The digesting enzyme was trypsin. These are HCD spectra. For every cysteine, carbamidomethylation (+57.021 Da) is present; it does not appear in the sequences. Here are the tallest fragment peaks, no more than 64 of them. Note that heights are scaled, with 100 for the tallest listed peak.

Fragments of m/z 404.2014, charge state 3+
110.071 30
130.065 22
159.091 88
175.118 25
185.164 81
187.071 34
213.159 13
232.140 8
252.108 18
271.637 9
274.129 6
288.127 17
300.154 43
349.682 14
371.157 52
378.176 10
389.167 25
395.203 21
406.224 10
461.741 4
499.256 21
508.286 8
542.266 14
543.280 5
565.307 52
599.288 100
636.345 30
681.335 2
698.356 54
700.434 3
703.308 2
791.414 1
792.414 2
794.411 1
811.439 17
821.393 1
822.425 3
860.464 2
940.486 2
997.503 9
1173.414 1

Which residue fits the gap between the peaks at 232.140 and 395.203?
The residue mass of tyrosine (Y) is 163.063, which matches the gap of 163.063.

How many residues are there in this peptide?
Peptide length = 10 residues.

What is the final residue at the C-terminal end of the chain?
Arginine, written R.

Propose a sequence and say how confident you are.
HNHWAGLYGR (99%)

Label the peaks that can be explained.
  110.071 imm(H)
  159.091 imm(W)
  175.118 y1
  232.140 y2
  252.108 b2
  288.127 b4++
  371.157 b3-H2O
  378.176 y3-NH3
  389.167 b3
  395.203 y3
  508.286 y4
  565.307 y5
  636.345 y6
  703.308 b6
  822.425 y7